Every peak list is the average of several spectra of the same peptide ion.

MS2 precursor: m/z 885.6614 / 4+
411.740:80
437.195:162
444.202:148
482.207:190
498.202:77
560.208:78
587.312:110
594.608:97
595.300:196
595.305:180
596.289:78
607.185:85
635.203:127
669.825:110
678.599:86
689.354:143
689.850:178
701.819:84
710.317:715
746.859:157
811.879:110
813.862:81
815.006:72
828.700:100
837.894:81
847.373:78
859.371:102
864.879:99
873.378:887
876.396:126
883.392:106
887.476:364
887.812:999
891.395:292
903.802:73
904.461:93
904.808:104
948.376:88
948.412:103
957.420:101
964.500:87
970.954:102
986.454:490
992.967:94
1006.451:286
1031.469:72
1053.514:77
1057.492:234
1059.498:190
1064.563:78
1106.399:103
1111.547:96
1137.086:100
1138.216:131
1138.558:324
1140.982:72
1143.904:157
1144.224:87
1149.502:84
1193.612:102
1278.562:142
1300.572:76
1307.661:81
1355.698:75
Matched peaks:
- y3 +C[Carbamidomethyl]FR, 482.207
- y4 +I, 595.300
- y5 +D, 710.317
- y6 +Y, 873.378
- y6++, 437.195
- y7 +L, 986.454
- y8 +A, 1057.492
- y10 +NE, 1300.572
- y27++++, 813.862
- b6, 587.312
- b10, 1064.563
- b11 +E, 1193.612
- b12 +N, 1307.661
- b13++ +A, 689.850
- b16++ +DQC[Carbamidomethyl], 891.395
- b18++ +MV, 1006.451
- b17-NH3++, 948.412
- b20-H2O++, 1111.547
Best candidate: N[Deamidated]ATLSVHQLVENADQC[Carbamidomethyl]MVLDNEALYDIC[Carbamidomethyl]FR
Confidence: 55%
Not ruled out: NATLSVHQLVENADQ[Deamidated]C[Carbamidomethyl]MVLDNEALYDIC[Carbamidomethyl]FR 10%; NATLSVHQLVEN[Deamidated]ADQC[Carbamidomethyl]MVLDNEALYDIC[Carbamidomethyl]FR 10%; NATLSVHQ[Deamidated]LVENADQC[Carbamidomethyl]MVLDNEALYDIC[Carbamidomethyl]FR 10%

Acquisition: The sample was obtained from Zea mays. How were the ions fragmented? By CID.